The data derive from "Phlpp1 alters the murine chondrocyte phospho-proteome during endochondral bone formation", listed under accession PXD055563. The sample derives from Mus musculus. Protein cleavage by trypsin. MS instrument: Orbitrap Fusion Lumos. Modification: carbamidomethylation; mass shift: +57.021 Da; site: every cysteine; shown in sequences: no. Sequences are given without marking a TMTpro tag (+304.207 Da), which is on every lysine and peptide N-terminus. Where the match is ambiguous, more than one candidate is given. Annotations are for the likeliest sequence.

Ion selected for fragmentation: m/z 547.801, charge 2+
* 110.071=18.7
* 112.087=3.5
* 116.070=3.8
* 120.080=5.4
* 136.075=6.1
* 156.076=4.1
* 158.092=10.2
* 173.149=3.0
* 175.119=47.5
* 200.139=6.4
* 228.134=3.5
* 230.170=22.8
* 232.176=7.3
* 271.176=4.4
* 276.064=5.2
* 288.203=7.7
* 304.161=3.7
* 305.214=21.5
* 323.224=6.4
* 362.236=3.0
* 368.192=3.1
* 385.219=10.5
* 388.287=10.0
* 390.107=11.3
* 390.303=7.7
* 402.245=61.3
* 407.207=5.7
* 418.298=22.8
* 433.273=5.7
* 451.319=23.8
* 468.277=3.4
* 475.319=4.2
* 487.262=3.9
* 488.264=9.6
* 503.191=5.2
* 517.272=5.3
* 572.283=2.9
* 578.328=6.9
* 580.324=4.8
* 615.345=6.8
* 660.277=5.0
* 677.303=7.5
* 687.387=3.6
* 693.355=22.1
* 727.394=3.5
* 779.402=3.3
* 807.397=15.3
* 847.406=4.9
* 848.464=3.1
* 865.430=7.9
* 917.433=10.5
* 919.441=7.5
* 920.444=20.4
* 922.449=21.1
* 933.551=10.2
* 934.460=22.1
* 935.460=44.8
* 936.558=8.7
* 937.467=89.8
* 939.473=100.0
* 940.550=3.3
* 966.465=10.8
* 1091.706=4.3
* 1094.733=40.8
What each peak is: y1 +R 175.119 | y2 +L 288.203 | y4 +GG 402.245 | y5 +D 517.272 | y6 +C 677.303 | b1 +I 418.298 | b2 +C 578.328 | b3 +D 693.355 | b5 +GG 807.397 | y1-NH3 158.092 | y2-NH3 271.176 | y4-NH3 385.219 | y6-NH3 660.277 | a1 390.303 | a5 779.402 | int(GGL) 228.134 | int(CDGG) 390.107 | imm. R-NH3 112.087 | whole tag 305.214
Call: ICDGGLR (70%) or ICDGLGR (5%) or none of these (25%)